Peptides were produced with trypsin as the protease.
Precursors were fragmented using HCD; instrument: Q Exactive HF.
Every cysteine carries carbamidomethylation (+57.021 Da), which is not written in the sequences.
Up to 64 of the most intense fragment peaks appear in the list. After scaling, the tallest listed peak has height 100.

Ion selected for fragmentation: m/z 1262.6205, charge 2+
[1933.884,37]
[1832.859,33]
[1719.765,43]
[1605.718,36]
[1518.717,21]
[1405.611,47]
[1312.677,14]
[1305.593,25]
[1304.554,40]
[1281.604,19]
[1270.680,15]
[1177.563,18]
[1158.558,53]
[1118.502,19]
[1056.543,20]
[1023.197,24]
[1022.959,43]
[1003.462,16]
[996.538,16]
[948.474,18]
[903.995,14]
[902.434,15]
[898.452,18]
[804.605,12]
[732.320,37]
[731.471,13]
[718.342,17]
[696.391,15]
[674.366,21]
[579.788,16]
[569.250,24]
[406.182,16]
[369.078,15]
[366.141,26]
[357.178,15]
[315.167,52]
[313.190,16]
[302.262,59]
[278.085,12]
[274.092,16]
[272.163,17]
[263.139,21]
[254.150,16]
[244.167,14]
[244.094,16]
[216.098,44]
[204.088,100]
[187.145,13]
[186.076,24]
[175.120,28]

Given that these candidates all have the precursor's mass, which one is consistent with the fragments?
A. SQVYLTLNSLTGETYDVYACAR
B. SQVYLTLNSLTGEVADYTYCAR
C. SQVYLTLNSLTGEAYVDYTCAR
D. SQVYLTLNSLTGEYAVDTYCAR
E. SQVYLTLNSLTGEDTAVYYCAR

E; SQVYLTLNSLTGEDTAVYYCAR.

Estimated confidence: highly likely, 90%
Peak annotations: 175.120 y1 | 216.098 b2 | 254.150 int(LTG-H2O) | 272.163 int(LTG) | 315.167 b3 | 406.182 y3 | 569.250 y4 | 732.320 y5 | 902.434 y7 | 1003.462 y8 | 1118.502 y9 | 1304.554 y11 | 1405.611 y12 | 1518.717 y13 | 1605.718 y14 | 1719.765 y15 | 1832.859 y16 | 1933.884 y17